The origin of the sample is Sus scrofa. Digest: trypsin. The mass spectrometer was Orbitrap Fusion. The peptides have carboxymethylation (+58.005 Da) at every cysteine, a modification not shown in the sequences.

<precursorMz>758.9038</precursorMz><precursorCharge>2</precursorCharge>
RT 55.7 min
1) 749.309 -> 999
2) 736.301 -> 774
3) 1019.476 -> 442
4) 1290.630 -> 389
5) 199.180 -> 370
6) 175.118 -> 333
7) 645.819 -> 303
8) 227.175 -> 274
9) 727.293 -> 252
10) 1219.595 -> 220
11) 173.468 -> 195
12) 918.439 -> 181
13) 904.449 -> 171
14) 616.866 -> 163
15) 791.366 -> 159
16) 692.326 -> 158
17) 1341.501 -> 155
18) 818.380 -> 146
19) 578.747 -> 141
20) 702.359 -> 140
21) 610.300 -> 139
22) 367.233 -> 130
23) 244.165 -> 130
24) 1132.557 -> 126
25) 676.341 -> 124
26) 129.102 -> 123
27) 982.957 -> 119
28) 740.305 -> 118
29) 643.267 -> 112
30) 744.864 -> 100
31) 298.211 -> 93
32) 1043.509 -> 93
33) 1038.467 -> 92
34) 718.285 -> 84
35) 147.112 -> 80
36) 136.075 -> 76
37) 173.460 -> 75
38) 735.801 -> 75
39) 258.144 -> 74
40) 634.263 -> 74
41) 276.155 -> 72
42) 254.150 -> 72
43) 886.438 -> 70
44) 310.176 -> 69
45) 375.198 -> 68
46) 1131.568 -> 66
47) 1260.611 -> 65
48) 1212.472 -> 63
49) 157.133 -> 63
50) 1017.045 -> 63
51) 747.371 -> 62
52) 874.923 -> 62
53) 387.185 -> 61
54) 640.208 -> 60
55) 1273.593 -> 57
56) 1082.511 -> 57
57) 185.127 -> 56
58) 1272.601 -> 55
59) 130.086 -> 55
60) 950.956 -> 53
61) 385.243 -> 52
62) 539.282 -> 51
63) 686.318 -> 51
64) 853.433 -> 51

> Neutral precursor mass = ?
With 1.00728 as the proton mass, (m/z − 1.00728) × 2 = 1515.793 Da.

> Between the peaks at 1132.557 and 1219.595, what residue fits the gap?
With a residue mass of 87.032, serine (S) matches the gap of 87.038.

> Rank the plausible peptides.
LLASIDIDHTQYK
Confidence in the match: 99%

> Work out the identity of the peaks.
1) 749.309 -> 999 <?>
2) 736.301 -> 774 <?>
3) 1019.476 -> 442 <y8>
4) 1290.630 -> 389 <y11>
5) 199.180 -> 370 <a2>
6) 175.118 -> 333 <?>
7) 645.819 -> 303 <y11(2+)>
8) 227.175 -> 274 <b2>
9) 727.293 -> 252 <?>
10) 1219.595 -> 220 <y10>
11) 173.468 -> 195 <?>
12) 918.439 -> 181 <?>
13) 904.449 -> 171 <y7>
14) 616.866 -> 163 <?>
15) 791.366 -> 159 <y6>
16) 692.326 -> 158 <?>
17) 1341.501 -> 155 <?>
18) 818.380 -> 146 <?>
19) 578.747 -> 141 <?>
20) 702.359 -> 140 <y12(2+)>
21) 610.300 -> 139 <y10(2+)>
22) 367.233 -> 130 <b4-H2O>
23) 244.165 -> 130 <?>
24) 1132.557 -> 126 <y9>
25) 676.341 -> 124 <y5>
26) 129.102 -> 123 <y1-H2O>
27) 982.957 -> 119 <?>
28) 740.305 -> 118 <?>
29) 643.267 -> 112 <?>
30) 744.864 -> 100 <?>
31) 298.211 -> 93 <b3>
32) 1043.509 -> 93 <?>
33) 1038.467 -> 92 <?>
34) 718.285 -> 84 <?>
35) 147.112 -> 80 <y1>
36) 136.075 -> 76 <immonium Y>
37) 173.460 -> 75 <?>
38) 735.801 -> 75 <?>
39) 258.144 -> 74 <?>
40) 634.263 -> 74 <?>
41) 276.155 -> 72 <?>
42) 254.150 -> 72 <?>
43) 886.438 -> 70 <y7-H2O>
44) 310.176 -> 69 <y2>
45) 375.198 -> 68 <?>
46) 1131.568 -> 66 <?>
47) 1260.611 -> 65 <?>
48) 1212.472 -> 63 <?>
49) 157.133 -> 63 <?>
50) 1017.045 -> 63 <?>
51) 747.371 -> 62 <?>
52) 874.923 -> 62 <?>
53) 387.185 -> 61 <y6-H2O(2+)>
54) 640.208 -> 60 <?>
55) 1273.593 -> 57 <y11-NH3>
56) 1082.511 -> 57 <?>
57) 185.127 -> 56 <?>
58) 1272.601 -> 55 <?>
59) 130.086 -> 55 <y1-NH3>
60) 950.956 -> 53 <?>
61) 385.243 -> 52 <b4>
62) 539.282 -> 51 <y4>
63) 686.318 -> 51 <?>
64) 853.433 -> 51 <?>

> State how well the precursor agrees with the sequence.
Against the calculated m/z of 758.9039, the error is -0.2 ppm.